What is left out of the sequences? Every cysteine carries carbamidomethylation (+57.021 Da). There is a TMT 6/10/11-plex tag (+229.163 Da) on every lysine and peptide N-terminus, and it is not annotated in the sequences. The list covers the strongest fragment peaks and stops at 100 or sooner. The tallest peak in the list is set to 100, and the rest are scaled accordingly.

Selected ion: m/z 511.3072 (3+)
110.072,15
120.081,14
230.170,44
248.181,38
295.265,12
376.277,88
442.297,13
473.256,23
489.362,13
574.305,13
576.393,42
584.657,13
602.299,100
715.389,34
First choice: NEEILQSLK (0.99)
Molecular formula: C62[13C]8H120N14[15N]2O21
Precursor mass error: -1.7 ppm
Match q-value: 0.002
Protein: Glutathione peroxidase (gpx1a, A0A8M1N370)
Species: Danio rerio
Neutral mass: 1530.900 Da
Interpreted peaks: 230.170 tag ion, 376.277 y1, 473.256 b2, 489.362 y2, 574.305 a3, 576.393 y3, 602.299 b3, 715.389 b4

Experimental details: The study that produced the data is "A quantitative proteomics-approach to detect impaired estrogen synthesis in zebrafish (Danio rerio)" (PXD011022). Organism of origin: Danio rerio. For digestion, trypsin was used. The measurements were made on Q Exactive.